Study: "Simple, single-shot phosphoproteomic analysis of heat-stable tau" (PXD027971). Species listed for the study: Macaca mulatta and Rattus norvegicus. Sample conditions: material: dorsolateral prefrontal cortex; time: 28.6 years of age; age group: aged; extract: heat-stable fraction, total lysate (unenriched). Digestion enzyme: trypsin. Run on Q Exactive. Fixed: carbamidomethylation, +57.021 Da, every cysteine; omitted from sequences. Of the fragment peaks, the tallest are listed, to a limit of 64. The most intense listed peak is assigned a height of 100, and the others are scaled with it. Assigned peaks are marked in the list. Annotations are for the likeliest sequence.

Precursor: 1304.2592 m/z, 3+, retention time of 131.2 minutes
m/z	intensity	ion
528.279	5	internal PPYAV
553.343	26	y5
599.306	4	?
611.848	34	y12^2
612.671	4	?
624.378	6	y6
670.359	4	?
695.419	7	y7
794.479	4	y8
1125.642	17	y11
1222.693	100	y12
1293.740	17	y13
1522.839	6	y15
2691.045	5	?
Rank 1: EEWDPEEEEGGYHGDEGATGTITQAPPYAVAAPPLAR (60%); or other (40%)
Neutral mass: 3909.756 Da